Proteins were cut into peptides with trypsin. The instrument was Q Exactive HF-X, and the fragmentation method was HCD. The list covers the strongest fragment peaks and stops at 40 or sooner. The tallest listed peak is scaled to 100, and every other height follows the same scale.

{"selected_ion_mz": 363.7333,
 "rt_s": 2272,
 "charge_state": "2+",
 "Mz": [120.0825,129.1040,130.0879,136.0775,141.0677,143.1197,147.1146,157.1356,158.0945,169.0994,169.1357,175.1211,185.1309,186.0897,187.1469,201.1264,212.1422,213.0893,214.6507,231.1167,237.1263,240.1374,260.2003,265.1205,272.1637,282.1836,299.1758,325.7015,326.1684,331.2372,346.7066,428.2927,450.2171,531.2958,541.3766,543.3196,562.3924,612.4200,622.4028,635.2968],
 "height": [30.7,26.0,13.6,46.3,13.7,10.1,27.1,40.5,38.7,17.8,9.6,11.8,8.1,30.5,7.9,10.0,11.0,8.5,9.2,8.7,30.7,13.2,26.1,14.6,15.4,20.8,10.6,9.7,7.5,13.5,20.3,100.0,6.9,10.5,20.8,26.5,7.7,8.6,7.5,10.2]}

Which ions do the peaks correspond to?
129.1040 y1-H2O; 130.0879 y1-NH3; 147.1146 y1; 158.0945 a2; 186.0897 b2; 214.6507 y4(2+); 260.2003 y2; 282.1836 internal-ALP; 299.1758 b3; 331.2372 y3; 428.2927 y4; 541.3766 y5; 612.4200 y6

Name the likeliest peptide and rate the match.
NALPALK (0.99)

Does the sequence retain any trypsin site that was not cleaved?
Count: 0.

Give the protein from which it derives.
Exodeoxyribonuclease V subunit gamma (KIJ07_04115, A0ABS7V2L2, Leuconostoc gelidum), residues 938 to 944 (shared; other genes: 2).

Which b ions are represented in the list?
b2 and b3.

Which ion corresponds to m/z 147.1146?
Peak at m/z 147.1146, assigned y1: the last residue (K), charge 1+.